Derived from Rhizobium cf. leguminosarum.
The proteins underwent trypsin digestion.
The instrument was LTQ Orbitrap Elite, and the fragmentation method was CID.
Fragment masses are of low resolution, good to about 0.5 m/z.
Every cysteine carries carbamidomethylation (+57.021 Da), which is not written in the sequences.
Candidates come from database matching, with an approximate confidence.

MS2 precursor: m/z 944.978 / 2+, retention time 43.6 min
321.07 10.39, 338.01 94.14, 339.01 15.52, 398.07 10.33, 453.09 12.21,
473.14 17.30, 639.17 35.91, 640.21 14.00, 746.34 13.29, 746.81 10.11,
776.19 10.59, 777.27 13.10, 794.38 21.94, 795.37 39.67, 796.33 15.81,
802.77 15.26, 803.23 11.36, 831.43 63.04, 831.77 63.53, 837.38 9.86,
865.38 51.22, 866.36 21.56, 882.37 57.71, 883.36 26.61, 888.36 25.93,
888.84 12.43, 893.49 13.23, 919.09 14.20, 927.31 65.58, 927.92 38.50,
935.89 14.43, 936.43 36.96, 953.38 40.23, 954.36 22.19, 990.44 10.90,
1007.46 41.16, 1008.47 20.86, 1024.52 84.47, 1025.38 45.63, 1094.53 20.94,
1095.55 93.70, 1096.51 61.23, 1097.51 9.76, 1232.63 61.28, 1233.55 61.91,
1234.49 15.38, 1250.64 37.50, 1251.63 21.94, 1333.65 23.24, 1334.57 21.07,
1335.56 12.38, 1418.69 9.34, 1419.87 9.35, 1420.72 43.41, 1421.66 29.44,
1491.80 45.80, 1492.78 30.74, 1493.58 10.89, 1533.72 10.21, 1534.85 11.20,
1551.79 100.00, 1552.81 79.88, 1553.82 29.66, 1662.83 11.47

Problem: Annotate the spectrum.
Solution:
ion	m/z
y2-NH3	321.07
y2	338.01
b4	398.07
y3	453.09
y5	639.17
y15 2+	746.34
b8-NH3 or y7-H2O	777.27
b8	794.38
y7	795.37
y7 13C	796.33
y17 2+	831.77
a9	837.38
b9	865.38
b9 13C	866.36
y8	882.37
y8 13C	883.36
p-H2O 2+	935.89
y9	953.38
y9 13C	954.36
b11-NH3	990.44
b11	1007.46
b11 13C	1008.47
y10	1024.52
y10 13C	1025.38
b12	1094.53
y11	1095.55
y11 13C	1096.51
y12	1232.63
b14-NH3	1233.55
b14-NH3 13C	1234.49
b14	1250.64
b14 13C	1251.63
y13	1333.65
y13 13C	1334.57
b16-H2O	1418.69
y14	1420.72
y14 13C	1421.66
y15	1491.80
y15 13C	1492.78
b17-H2O	1533.72
b17	1551.79
b17 13C	1552.81

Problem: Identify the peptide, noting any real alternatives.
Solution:
  NIGIASTHAAASGVSVDYR, probability 99%

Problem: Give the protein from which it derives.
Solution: Ubiquinone biosynthesis O-methyltransferase (ubiG, A0A7Y2W798, Rhizobium laguerreae), residues 98 to 116 (shared; other genes: 1).

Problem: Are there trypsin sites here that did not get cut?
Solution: There are none.

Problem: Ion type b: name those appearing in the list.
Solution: b4, b8, b9, b11, b12, b14 and b17.

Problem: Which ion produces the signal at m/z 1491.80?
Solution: The annotation at m/z 1491.80 is y15, which stands for the last 15 residues (ASTHAAASGVSVDYR), charge 1+.